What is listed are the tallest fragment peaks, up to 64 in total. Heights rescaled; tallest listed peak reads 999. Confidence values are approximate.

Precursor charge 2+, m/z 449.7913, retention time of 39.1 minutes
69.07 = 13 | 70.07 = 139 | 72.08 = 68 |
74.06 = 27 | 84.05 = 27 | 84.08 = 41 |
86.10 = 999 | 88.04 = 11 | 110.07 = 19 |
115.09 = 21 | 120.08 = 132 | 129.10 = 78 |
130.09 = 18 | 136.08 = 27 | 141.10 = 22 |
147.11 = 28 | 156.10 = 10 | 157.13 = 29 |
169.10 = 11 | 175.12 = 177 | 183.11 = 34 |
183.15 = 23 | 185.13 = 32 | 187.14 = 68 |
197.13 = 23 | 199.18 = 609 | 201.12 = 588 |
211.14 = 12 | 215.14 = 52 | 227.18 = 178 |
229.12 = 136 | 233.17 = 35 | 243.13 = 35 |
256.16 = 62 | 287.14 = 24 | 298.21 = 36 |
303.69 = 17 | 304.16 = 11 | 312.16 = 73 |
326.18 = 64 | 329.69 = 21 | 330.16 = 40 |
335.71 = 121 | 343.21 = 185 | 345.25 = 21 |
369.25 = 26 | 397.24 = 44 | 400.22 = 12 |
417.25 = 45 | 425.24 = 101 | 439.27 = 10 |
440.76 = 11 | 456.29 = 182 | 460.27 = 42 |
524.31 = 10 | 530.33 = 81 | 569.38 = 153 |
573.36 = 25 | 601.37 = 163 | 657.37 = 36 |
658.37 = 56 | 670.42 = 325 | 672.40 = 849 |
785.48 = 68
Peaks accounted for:
ion	m/z
y1	175.12
y2	304.16
y3	417.25
y4	530.33
y5	601.37
y6	672.40
y7	785.48
b2	227.18
b3	298.21
b4	369.25
y2-NH3	287.14
y3-NH3	400.22
a2	199.18
internal IA-CO	157.13
internal IA	185.13
internal LE-CO	215.14
internal LE	243.13
internal IAA	256.16
Imm-E-H2O	84.05
Imm-L/I	86.10
Rank 1: LIAALLER (prob. 0.95)
PTMs: none
Molecular formula: C41H75N11O11
Calculated mass: 897.5648 Da
Error: +3.7 ppm
Intensity explained: 53%
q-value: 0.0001
Order not fixed by the main ion series: none

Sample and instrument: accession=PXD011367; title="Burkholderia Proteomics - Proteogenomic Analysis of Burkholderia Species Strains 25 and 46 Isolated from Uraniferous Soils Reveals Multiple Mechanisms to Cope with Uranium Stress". Organism(s): Burkholderia sp. H5.7(2011). Sample conditions: strain: SRS-46; genome: SAMN08567954; material: cells; treatment: uranyl nitrate; dose: 1000 µM uranium; time: 1 day; medium: 4 M medium with 0.04% yeast extract. The protein sample was treated with trypsin for digestion. The peptides were measured on Q Exactive.